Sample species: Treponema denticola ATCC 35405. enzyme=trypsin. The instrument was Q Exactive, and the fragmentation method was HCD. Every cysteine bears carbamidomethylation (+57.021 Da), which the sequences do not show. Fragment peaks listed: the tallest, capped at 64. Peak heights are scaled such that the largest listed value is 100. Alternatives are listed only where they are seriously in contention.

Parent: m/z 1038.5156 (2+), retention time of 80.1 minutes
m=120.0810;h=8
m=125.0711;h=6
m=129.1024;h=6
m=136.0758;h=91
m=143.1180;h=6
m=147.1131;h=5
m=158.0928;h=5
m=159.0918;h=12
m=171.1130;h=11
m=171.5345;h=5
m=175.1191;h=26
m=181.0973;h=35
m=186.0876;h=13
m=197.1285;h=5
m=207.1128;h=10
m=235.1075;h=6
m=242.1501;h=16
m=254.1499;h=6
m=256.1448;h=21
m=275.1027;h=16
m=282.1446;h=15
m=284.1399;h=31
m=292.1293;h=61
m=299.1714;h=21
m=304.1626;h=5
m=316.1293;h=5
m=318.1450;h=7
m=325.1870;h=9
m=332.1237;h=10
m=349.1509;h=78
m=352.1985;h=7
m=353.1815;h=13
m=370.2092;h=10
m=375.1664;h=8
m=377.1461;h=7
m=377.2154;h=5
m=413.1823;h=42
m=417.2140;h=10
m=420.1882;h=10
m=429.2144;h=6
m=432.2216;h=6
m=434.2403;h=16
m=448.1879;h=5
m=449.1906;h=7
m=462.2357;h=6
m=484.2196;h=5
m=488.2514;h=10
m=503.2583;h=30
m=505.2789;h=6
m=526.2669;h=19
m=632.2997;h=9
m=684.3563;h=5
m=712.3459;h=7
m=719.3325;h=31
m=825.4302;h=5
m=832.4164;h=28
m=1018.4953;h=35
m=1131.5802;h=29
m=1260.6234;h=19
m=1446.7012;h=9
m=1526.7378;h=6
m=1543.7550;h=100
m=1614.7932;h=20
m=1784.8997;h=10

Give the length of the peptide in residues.
Peptide length = 17 residues.

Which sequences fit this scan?
YQGLAPWELWLSEAQER (very strong, 99%)

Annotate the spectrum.
| m/z | ion |
|---|---|
| 136.0758 | imm Y |
| 143.1180 | int GL-CO |
| 158.0928 | y1-NH3 |
| 159.0918 | imm W |
| 171.1130 | int GL |
| 175.1191 | y1 |
| 186.0876 | int QG |
| 242.1501 | int GLA |
| 256.1448 | int PW-CO |
| 275.1027 | b2-NH3 |
| 284.1399 | int PW |
| 292.1293 | b2 |
| 299.1714 | int QGL |
| 304.1626 | y2 |
| 316.1293 | int WE |
| 332.1237 | b3-NH3 |
| 349.1509 | b3 |
| 370.2092 | int QGLA |
| 413.1823 | int PWE |
| 429.2144 | int WEL |
| 432.2216 | y3 |
| 434.2403 | a4 |
| 462.2357 | b4 |
| 484.2196 | int APWE |
| 503.2583 | y4 |
| 526.2669 | int PWEL |
| 632.2997 | y5 |
| 712.3459 | int PWELW |
| 719.3325 | y6 |
| 825.4302 | int PWELWL |
| 832.4164 | y7 |
| 1018.4953 | y8 |
| 1131.5802 | y9 |
| 1260.6234 | y10 |
| 1446.7012 | y11 |
| 1526.7378 | y12-NH3 |
| 1543.7550 | y12 |
| 1614.7932 | y13 |
| 1784.8997 | y15 |